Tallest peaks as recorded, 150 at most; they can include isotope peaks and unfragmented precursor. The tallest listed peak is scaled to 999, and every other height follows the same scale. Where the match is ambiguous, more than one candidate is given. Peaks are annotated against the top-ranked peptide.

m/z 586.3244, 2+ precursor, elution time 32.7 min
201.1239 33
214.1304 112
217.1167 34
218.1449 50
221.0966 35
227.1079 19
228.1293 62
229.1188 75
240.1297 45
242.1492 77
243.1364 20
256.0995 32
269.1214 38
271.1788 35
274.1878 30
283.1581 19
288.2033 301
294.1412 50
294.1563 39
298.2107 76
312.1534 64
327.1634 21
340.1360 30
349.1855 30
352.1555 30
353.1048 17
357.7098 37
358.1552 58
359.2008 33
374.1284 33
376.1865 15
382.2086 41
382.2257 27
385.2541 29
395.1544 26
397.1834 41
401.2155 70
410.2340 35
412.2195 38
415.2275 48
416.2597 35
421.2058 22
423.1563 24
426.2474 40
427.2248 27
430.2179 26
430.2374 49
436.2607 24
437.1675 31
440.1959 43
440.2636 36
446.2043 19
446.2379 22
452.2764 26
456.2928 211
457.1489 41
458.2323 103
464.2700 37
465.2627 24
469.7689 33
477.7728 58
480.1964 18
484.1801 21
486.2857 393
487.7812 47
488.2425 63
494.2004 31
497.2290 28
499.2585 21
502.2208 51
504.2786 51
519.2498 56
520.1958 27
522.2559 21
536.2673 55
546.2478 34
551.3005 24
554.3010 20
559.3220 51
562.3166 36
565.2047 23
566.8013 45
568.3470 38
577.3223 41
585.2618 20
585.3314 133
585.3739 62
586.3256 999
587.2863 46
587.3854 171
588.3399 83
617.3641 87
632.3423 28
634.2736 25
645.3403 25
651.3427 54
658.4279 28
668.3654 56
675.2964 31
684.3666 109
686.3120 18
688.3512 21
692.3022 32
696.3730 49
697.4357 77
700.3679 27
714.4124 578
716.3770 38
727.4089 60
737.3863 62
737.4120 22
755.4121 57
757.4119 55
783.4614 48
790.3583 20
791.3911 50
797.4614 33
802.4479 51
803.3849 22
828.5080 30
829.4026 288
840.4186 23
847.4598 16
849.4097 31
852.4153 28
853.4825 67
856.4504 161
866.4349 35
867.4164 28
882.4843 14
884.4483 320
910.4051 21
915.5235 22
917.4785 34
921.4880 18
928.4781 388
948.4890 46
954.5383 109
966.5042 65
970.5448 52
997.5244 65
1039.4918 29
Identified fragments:
y2-NH3+: 271.1788
y2+: 288.2033
y6++: 357.7098
b4+: 458.2323
y8-NH3++: 477.7728
y8++: 486.2857
y4+: 504.2786
prec-H2O++: 577.3223
prec++: 586.3256
y5+: 617.3641
b6-NH3+: 651.3427
b6+: 668.3654
y6+: 714.4124
a7+: 727.4089
b7-H2O+: 737.3863
b7+: 755.4121
y7-NH3+: 853.4825
a8+: 856.4504
b8-H2O+: 866.4349
b8-NH3+: 867.4164
b8+: 884.4483
y8-NH3+: 954.5383
b9+: 997.5244
Likeliest peptide: AETRPLSELR (confident, 99%)
Chemical formula: C49H86N16O17 | Monoisotopic mass: 1170.6357 Da | Mass error: -1.2 ppm | Intensity explained: 41% | Backbone bonds with an ion: 7 of 9 | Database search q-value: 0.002 | Cleavage: one end was not made by the enzyme

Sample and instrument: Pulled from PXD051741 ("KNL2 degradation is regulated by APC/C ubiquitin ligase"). The sample material stems from Arabidopsis thaliana. Sample conditions: extract: IgG bead affinity purification, in-gel tryptic digest. Digestion: trypsin. Instrument used: maXis.